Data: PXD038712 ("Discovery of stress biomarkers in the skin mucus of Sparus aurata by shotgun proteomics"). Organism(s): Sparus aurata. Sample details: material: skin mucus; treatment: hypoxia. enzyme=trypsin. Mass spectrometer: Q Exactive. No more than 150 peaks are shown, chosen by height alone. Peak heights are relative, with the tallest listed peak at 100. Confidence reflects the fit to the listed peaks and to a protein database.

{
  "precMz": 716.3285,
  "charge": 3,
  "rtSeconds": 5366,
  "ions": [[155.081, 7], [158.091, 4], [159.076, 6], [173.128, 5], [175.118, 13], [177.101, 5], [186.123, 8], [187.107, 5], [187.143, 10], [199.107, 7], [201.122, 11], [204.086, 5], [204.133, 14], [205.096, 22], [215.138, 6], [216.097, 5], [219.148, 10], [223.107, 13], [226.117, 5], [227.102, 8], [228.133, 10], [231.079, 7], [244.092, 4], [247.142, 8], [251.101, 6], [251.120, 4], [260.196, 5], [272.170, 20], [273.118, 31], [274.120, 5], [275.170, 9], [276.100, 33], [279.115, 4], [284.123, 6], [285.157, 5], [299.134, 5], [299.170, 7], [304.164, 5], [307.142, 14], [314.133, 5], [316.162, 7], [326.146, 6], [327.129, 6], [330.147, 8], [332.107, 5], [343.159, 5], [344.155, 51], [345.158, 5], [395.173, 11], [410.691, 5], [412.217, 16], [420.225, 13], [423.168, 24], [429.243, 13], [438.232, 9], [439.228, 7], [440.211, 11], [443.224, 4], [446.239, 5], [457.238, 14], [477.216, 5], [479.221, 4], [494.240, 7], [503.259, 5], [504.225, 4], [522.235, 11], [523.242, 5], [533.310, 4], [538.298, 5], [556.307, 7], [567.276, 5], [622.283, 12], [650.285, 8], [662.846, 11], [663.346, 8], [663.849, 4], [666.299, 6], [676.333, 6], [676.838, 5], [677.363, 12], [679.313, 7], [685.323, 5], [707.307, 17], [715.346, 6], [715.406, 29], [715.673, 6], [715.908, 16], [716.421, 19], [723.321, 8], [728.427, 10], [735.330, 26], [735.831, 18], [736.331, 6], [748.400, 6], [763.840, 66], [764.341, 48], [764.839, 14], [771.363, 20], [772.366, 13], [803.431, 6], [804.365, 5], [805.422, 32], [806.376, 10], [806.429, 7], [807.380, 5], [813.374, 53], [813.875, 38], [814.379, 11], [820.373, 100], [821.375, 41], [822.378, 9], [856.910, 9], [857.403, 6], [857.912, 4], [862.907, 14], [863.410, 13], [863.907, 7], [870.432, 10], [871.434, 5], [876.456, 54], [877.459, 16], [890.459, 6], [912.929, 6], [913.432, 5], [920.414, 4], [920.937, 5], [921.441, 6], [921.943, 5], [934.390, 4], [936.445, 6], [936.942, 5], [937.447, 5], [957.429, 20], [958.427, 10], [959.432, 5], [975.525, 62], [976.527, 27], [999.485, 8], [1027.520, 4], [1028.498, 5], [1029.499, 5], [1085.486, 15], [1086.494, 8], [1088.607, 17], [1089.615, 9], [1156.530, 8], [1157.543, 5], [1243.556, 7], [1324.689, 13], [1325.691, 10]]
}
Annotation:
- y1-NH3, 158.091
- y1, 175.118
- internal SAG, 216.097
- internal GPA, 226.117
- b3, 276.100
- internal GPE, 284.123
- internal PES, 314.133
- a4, 395.173
- y7++, 410.691
- b4, 423.168
- y8++, 479.221
- a5, 494.240
- b5-H2O, 504.225
- b5, 522.235
- b5 isotope, 523.242
- y12++, 622.283
- y5, 666.299
- y6, 723.321
- y14++, 735.330
- y14++ isotope, 735.831
- y14++ 2nd isotope, 736.331
- y15++, 763.840
- y15++ isotope, 764.341
- y15++ 2nd isotope, 764.839
- y16-H2O++, 804.365
- y16++, 813.374
- y16++ isotope, 813.875
- y16++ 2nd isotope, 814.379
- y7, 820.373
- y7 isotope, 821.375
- y7 2nd isotope, 822.378
- y17++, 862.907
- y17++ isotope, 863.410
- y17++ 2nd isotope, 863.907
- y18++, 936.445
- y18++ isotope, 936.942
- y18++ 2nd isotope, 937.447
- y8, 957.429
- y8 isotope, 958.427
- y8 2nd isotope, 959.432
- y10, 1085.486
- y10 isotope, 1086.494
- y11, 1156.530
- y11 isotope, 1157.543
- y12, 1243.556
Candidate sequences:
1) SGMFVVGPESAGAHPGPAC(cam)YR	high, 99%
Modifications: carbamidomethylation on C19
Elemental formula: C93H139N27O28S2
Calculated monoisotopic mass: 2145.9724 Da
Mass error: -4.1 ppm
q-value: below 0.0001
Taxon: Sparus aurata
Order not shown by the fragments: S1-M3, P8-E9, G12-A13, P17-Y20
Looks chimeric with: YSEDINVPTVHSPSEVMIK (3+), giving b2 251.101, y2 260.196, y7 803.431, y8 890.459, y9 1027.520, y12 1324.689